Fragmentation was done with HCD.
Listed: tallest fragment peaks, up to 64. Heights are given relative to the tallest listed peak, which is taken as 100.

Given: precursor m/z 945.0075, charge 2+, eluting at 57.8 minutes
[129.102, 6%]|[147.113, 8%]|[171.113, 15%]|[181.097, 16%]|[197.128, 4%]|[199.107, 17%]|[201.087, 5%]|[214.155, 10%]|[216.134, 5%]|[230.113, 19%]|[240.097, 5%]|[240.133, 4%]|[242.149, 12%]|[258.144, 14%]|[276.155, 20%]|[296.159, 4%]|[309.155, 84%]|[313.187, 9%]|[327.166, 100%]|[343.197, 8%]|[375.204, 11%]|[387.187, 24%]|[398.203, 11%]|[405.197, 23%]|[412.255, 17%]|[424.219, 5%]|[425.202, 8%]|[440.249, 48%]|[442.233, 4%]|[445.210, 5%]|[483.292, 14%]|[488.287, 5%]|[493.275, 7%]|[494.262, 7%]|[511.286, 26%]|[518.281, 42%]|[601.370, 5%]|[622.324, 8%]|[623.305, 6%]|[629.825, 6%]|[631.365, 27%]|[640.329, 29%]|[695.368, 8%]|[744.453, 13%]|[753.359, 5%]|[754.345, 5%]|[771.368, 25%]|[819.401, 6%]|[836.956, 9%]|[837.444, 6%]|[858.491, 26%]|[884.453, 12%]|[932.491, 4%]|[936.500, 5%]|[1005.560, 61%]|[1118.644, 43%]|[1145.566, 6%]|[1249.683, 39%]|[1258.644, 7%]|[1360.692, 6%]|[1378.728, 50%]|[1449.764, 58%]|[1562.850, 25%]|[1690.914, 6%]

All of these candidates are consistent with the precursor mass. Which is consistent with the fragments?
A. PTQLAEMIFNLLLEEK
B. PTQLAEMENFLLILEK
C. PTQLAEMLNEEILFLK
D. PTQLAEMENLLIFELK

PTQLAEMIFNLLLEEK, labeled A. Series b and y, matched ions: 23 for A, 14 for B, 15 for C and 13 for D.

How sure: almost certain, 99%
Assigned peaks: 129.10 -> y1-H2O, 147.11 -> y1, 171.11 -> a2, 181.10 -> b2-H2O, 199.11 -> b2, 201.09 -> internal AE, 214.16 -> internal QL-CO, 230.11 -> internal TQ, 242.15 -> internal QL, 258.14 -> y2-H2O, 276.16 -> y2, 309.16 -> b3-H2O, 313.19 -> internal QLA, 327.17 -> b3, 343.20 -> internal TQL, 375.20 -> internal IFN, 387.19 -> y3-H2O, 405.20 -> y3, 412.26 -> a4, 440.25 -> b4, 445.21 -> internal LAEM, 483.29 -> a5, 488.29 -> internal IFNL, 493.28 -> b5-H2O, 494.26 -> b5-NH3, 511.29 -> b5, 518.28 -> y4, 622.32 -> b6-H2O, 623.31 -> b6-NH3, 631.37 -> y5, 640.33 -> b6, 744.45 -> y6, 753.36 -> b7-H2O, 754.35 -> b7-NH3, 771.37 -> b7, 836.96 -> y14-H2O 2+, 837.44 -> y14-NH3 2+, 858.49 -> y7, 884.45 -> b8, 936.50 -> parent-NH3 2+, 1005.56 -> y8, 1118.64 -> y9, 1145.57 -> b10, 1249.68 -> y10, 1258.64 -> b11, 1378.73 -> y11, 1449.76 -> y12, 1562.85 -> y13, 1690.91 -> y14